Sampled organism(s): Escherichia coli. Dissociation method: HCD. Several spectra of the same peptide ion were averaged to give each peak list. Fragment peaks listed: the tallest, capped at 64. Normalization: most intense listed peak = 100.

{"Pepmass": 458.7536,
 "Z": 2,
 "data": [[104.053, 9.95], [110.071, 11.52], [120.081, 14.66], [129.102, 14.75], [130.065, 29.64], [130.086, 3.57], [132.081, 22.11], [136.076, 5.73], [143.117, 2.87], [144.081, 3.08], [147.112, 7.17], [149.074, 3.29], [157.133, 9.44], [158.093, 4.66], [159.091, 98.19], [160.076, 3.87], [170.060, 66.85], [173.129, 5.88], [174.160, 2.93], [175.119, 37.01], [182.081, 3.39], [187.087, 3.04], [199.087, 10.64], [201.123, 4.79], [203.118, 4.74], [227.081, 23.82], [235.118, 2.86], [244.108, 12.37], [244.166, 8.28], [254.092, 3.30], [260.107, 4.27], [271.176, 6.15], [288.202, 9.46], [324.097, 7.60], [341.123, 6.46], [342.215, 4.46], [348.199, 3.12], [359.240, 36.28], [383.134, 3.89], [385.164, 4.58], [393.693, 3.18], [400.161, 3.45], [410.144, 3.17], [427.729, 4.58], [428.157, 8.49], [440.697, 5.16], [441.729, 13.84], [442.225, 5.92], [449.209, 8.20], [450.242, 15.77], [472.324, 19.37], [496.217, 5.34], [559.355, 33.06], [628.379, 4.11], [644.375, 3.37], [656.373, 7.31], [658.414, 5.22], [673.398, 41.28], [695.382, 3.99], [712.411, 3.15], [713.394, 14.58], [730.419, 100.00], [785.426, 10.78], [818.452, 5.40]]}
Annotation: 158.093 (y(1)-NH3); 159.091 (imm. W); 173.129 (int(SI-CO)); 175.119 (y(1)); 201.123 (int(SI)); 244.108 (b(2)); 271.176 (y(2)-NH3); 288.202 (y(2)); 341.123 (b(3)-NH3); 342.215 (y(3)-NH3); 359.240 (y(3)); 428.157 (b(4)-NH3); 450.242 (prec-NH3²⁺); 472.324 (y(4)); 559.355 (y(5)); 656.373 (y(6)-NH3); 673.398 (y(6)); 712.411 (y(7)-H2O); 713.394 (y(7)-NH3); 730.419 (y(7))
Proposed sequence: WGNSIALR
Estimated confidence: high
Modified residues: none; Molecular formula: C41H65N13O11; Backbone bonds with an ion: 7 of 7; Order not shown by the fragments: none